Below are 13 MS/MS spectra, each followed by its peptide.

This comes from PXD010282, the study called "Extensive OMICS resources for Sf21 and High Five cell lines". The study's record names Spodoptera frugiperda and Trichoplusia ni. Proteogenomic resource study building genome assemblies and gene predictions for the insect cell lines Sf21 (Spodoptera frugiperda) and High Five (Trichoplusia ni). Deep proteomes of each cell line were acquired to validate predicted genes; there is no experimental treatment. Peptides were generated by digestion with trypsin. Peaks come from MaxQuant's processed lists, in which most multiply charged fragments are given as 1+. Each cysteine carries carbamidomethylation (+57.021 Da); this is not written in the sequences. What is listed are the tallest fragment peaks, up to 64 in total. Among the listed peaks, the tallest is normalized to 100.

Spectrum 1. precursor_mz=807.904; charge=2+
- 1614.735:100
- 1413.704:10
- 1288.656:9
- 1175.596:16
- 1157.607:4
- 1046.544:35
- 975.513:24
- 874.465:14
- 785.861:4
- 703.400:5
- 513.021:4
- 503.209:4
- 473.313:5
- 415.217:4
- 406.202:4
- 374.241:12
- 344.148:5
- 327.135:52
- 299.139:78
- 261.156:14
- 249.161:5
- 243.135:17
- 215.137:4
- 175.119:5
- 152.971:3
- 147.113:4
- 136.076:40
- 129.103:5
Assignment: YYLEATGNTEVLNK (99%)
Annotated peaks:
ion	m/z
y1	147.11
y2	261.16
y3	374.24
y4	473.31
y6	703.40
y8	874.47
y9	975.51
y10	1046.54
y11	1175.60
b2	327.14
y1-H2O	129.10
a2	299.14
internal-LE-CO	215.14
internal-LE	243.14
internal-YLE	406.20
internal-LEAT	415.22
imm. Y	136.08

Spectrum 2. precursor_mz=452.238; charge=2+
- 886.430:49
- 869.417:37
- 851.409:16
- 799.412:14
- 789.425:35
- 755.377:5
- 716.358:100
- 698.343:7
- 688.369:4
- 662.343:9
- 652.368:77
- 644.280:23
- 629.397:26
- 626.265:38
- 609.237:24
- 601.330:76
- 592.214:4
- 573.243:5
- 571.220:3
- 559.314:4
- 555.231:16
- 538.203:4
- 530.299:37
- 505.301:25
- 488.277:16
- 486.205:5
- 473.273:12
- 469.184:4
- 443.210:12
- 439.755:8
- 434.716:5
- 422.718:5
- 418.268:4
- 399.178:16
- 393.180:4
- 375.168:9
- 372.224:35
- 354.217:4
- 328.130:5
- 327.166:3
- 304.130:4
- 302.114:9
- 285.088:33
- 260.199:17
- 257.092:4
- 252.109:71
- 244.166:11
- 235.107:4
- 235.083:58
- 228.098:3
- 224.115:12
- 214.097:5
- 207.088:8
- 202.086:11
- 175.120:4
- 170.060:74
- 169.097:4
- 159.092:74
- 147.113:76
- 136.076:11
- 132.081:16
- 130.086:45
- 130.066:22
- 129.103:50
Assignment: NHFSSALK (99%)
Annotated peaks:
ion	m/z
y1	147.11
y2	260.20
y4	418.27
y5	505.30
y6	652.37
y7	789.43
b2	252.11
b3	399.18
b5	573.24
b6	644.28
y1-H2O	129.10
y1-NH3	130.09
y5-NH3	488.28
b2-NH3	235.08
b4-NH3	469.18
b5-H2O	555.23
b6-H2O	626.27
a2	224.12
internal-FSSA	393.18

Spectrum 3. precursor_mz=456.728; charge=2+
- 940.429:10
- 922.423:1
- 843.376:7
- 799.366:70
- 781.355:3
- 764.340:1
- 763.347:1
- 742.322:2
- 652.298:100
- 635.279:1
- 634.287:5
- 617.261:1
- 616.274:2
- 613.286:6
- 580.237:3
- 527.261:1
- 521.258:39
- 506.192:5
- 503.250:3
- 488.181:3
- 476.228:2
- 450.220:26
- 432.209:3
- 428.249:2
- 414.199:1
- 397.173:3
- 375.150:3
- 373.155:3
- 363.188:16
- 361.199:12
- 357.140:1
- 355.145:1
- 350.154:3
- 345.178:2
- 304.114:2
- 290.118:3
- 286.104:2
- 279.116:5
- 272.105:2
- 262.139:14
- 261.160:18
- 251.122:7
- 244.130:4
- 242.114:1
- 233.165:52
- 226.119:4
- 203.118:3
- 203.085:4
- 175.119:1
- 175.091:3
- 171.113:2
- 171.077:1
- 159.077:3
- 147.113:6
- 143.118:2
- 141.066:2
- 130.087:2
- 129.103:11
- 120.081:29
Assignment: IFMASTDK (99%)
Annotated peaks:
ion	m/z
y1	147.11
y2	262.14
y3	363.19
y4	450.22
y5	521.26
y6	652.30
y7	799.37
b2	261.16
y1-H2O	129.10
y1-NH3	130.09
y2-H2O	244.13
y3-H2O	345.18
y4-H2O	432.21
y5-H2O	503.25
y6-H2O	634.29
y7-H2O	781.36
a2	233.17
internal-AS-H2O	141.07
internal-AS	159.08
internal-MA-CO	175.09
internal-MA	203.09
internal-FM-CO	251.12
internal-MAS-H2O	272.11
internal-FM	279.12
internal-STD-H2O	286.10
internal-MAS	290.12
internal-STD	304.11
internal-FMA	350.15
internal-ASTD	375.15
imm. F	120.08

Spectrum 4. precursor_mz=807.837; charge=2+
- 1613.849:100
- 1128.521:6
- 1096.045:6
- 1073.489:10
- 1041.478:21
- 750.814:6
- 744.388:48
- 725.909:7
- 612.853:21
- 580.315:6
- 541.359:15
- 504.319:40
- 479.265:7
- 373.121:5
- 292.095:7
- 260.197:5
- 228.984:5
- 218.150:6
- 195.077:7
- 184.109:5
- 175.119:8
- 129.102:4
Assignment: NPDCSGPCFTFNAK (90%)
Annotated peaks:
ion	m/z
y2	218.15
y4	479.27
y5	580.32
y9	1041.48
y10	1128.52
y13++	750.81
y1-H2O	129.10
b2-NH3	195.08
a2	184.11

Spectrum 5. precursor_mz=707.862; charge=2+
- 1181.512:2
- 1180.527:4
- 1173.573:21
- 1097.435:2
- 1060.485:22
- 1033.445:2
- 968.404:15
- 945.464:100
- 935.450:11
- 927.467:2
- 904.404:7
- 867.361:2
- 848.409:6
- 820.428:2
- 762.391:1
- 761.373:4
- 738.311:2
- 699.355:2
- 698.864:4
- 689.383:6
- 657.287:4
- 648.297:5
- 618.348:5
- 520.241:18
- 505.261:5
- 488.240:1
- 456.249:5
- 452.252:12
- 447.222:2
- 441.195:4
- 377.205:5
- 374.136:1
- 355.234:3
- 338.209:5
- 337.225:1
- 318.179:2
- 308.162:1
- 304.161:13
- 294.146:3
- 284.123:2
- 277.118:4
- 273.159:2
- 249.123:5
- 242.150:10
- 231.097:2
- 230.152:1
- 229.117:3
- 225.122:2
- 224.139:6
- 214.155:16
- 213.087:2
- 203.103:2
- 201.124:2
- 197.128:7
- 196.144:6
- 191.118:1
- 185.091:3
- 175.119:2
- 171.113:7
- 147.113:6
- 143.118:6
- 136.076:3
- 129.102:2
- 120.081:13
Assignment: QLLDPSLQTDER (85%) / QLLDPSIQTDER (10%)
Mass alone cannot separate the I and L versions.
Annotated peaks for the leading candidate:
ion	m/z
y1	175.12
y2	304.16
y4	520.24
y5	648.30
y6	761.37
y7	848.41
y8	945.46
y9	1060.49
y10	1173.57
b2	242.15
b3	355.23
b2-H2O	224.14
b2-NH3	225.12
b3-H2O	337.23
b3-NH3	338.21
b4-H2O	452.25
a2	214.16
p-NH3++	699.36
internal-PS	185.09
internal-SL	201.12
internal-DP	213.09
internal-LD	229.12

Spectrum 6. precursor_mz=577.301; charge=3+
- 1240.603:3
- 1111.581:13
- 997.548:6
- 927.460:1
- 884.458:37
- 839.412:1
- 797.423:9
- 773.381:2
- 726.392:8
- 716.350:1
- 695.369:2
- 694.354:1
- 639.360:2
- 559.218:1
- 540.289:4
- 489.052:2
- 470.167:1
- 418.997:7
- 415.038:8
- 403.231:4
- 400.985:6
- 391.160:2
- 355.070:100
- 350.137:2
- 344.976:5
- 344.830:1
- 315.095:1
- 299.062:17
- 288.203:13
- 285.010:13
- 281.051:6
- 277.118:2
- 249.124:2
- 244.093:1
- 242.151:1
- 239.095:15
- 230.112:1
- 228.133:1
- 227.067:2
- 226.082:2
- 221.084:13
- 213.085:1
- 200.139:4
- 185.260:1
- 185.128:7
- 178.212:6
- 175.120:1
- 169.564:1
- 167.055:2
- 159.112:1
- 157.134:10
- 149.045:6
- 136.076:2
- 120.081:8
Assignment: LAGTFENISASVHDIR (99%)
Annotated peaks:
ion	m/z
y1	175.12
y2	288.20
y3	403.23
y4	540.29
y5	639.36
y6	726.39
y7	797.42
y8	884.46
y9	997.55
y10	1111.58
y12++	694.35
y14++	773.38
b2	185.13
b3	242.15
a2	157.13
internal-AGT	230.11
internal-FEN	391.16
imm. F	120.08

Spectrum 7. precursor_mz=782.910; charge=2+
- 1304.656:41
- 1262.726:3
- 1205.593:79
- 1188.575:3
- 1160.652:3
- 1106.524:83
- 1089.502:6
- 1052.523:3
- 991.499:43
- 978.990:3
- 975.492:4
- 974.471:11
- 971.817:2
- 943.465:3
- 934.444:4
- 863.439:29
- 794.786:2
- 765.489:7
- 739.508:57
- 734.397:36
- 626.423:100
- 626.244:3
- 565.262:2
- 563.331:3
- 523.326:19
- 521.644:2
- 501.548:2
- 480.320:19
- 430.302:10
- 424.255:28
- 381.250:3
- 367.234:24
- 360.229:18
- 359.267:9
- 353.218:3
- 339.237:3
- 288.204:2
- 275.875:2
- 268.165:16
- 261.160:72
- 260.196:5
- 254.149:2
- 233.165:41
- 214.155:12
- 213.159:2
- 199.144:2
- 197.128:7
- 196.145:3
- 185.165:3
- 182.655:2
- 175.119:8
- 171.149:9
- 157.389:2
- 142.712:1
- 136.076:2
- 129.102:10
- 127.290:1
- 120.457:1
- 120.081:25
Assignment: FLVVDQEGNFQLR (99%)
Annotated peaks:
ion	m/z
y1	175.12
y2	288.20
y4	563.33
y6	734.40
y7	863.44
y8	991.50
y9	1106.52
y10	1205.59
y11	1304.66
b2	261.16
b3	360.23
y8-NH3	974.47
y9-NH3	1089.50
y10-NH3	1188.58
a2	233.17
internal-VV-CO	171.15
internal-LV-CO	185.17
internal-VV	199.14
internal-LV	213.16
imm. F	120.08

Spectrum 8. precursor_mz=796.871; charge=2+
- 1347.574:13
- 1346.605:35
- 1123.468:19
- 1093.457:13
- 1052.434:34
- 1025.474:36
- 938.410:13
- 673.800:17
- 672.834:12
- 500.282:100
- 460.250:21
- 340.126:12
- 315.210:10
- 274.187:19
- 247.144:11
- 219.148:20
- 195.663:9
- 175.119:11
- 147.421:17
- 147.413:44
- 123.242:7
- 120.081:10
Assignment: FVSSFSGHEDPEVR (90%)
Annotated peaks:
ion	m/z
y1	175.12
y2	274.19
y4	500.28
y9	1025.47
y12	1346.61
y12++	673.80
b2	247.14
b10	1093.46
a2	219.15
imm. F	120.08

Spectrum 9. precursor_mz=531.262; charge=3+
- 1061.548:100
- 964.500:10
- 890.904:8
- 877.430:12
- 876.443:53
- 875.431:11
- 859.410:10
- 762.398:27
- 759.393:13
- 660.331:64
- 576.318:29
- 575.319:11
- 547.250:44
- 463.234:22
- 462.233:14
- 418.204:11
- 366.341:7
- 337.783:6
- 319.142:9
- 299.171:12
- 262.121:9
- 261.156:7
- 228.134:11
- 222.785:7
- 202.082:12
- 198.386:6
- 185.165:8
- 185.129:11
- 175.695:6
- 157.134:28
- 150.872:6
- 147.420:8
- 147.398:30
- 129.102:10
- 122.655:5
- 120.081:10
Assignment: SNINFEQVLEENR (90%)
Annotated peaks:
ion	m/z
y3	418.20
y4	547.25
y5	660.33
y6	759.39
b2	202.08
imm. F	120.08

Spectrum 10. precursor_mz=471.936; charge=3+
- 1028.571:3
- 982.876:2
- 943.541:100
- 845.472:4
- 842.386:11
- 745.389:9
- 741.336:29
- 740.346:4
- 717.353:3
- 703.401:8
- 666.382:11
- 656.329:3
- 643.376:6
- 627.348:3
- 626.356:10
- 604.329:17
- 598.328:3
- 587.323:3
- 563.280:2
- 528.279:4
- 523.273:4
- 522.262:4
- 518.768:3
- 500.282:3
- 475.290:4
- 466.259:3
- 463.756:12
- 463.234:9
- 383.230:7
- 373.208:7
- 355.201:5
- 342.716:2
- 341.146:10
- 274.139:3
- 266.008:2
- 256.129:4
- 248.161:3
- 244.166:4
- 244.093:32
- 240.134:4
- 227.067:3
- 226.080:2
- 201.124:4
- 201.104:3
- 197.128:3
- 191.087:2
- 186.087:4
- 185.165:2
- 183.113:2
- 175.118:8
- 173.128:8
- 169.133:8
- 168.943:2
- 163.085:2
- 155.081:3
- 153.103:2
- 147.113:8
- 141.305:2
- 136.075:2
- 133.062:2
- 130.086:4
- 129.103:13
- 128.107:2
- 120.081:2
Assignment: KEKPDLVENLTK (90%)
Annotated peaks:
ion	m/z
y1	147.11
y2	248.16
y4	475.29
y5	604.33
y6	703.40
y8++	466.26
y9	1028.57
b5	598.33
y1-H2O	129.10
y1-NH3	130.09
b2-H2O	240.13
b9-NH3++	518.77

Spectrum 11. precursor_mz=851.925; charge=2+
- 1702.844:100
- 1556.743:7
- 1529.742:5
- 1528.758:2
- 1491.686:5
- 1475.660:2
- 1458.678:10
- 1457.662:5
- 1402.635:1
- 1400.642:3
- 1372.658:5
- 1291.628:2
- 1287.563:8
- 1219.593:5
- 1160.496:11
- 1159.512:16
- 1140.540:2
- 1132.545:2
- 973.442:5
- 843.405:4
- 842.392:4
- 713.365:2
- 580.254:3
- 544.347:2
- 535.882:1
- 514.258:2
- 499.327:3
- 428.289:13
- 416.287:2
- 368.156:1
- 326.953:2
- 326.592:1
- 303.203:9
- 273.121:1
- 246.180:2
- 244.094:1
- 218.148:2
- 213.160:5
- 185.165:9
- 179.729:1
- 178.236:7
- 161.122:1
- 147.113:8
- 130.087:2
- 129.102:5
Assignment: IERDAQEMADQLGVK (99%)
Annotated peaks:
ion	m/z
y1	147.11
y2	246.18
y3	303.20
y4	416.29
y5	544.35
b4	514.26
b6	713.37
b7	842.39
b8	973.44
b10	1159.51
b10++	580.25
b11	1287.56
b12	1400.64
b13	1457.66
b14	1556.74
y1-H2O	129.10
y1-NH3	130.09
a12	1372.66
p-NH3++	843.41
p	1702.84

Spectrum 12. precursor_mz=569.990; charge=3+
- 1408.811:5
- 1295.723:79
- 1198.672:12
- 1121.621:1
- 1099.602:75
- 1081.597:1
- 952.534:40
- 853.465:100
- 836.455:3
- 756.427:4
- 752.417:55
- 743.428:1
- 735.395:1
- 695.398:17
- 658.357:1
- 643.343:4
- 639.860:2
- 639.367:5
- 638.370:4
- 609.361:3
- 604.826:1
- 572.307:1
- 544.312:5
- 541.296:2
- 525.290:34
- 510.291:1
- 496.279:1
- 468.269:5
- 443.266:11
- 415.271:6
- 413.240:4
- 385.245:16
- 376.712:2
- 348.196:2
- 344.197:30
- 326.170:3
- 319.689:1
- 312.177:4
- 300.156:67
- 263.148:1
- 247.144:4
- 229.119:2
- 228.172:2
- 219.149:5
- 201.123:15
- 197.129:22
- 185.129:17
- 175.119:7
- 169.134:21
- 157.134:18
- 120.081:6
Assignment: LADIPVFVTGGIGGVHR (99%)
Annotated peaks:
ion	m/z
y1	175.12
y2	312.18
y4	468.27
y5	525.29
y5++	263.15
y6	638.37
y6++	319.69
y7	695.40
y8	752.42
y8++	376.71
y9	853.47
y10	952.53
y11	1099.60
y12	1198.67
y13	1295.72
y14	1408.81
b2	185.13
b3	300.16
b4	413.24
b5	510.29
b6	609.36
b7	756.43
y8-NH3	735.40
y11-H2O	1081.60
y11-H2O++	541.30
a2	157.13
a4	385.25
internal-PV-CO	169.13
internal-PV	197.13
internal-VT	201.12
internal-VF-CO	219.15
internal-DI	229.12
internal-VF	247.14
internal-DIP	326.17
internal-PVF	344.20
internal-PVFV	443.27
internal-PVFVT	544.31
imm. F	120.08

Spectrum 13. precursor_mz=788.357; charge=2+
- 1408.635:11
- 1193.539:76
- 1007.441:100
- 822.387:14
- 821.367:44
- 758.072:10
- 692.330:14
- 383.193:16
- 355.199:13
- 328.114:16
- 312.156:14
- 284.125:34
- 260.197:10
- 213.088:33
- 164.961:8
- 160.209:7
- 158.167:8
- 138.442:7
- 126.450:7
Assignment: APDVWWESAEETR (90%)
Annotated peaks:
ion	m/z
y6	692.33
y7	821.37
y8	1007.44
y9	1193.54
b3	284.13
b4	383.19
a4	355.20
internal-PD	213.09
internal-PDV	312.16